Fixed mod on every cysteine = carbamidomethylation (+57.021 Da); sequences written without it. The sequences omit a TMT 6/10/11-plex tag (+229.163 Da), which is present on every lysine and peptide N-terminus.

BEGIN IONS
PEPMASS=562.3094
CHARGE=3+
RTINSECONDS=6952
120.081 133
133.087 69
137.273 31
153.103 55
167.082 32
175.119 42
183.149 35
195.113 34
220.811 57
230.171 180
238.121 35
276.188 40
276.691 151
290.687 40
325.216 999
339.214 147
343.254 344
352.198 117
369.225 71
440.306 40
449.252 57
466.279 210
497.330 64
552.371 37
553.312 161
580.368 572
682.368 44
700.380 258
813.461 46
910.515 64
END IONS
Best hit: LPGT[Phospho]PPLFSPPPR
Confidence: 99%
Modified residues: phosphorylation on T4
Chemical formula: C74[13C]4H123N17[15N]O21P
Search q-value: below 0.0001
Protein match: B-cell lymphoma/leukemia 11B (Bcl11b, Q99PV8)
Position in protein: 310-322
Protein's organism: Mus musculus
Neutral mass: 1683.906 Da
Assigned peaks: 580.368 = b4-H3PO4 | 343.254 = b1 | 700.380 = y6 | 466.279 = y4 | 230.171 = tag ion | 553.312 = y5 | 120.081 = imm(F) | 352.198 = y3-NH3 | 369.225 = y3 | 497.330 = b3 | 910.515 = y8 | 449.252 = y4-NH3 | 813.461 = y7 | 682.368 = y6-H2O | 175.119 = y1 | 440.306 = b2 | 195.113 = internal PP

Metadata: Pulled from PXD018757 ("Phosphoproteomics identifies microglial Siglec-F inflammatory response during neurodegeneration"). Source organism: Mus musculus. Recorded for this sample: method: TMT labelled, phosphopeptide enrichment, LC-MS/MS. enzyme=trypsin. Fragmentation | HCD.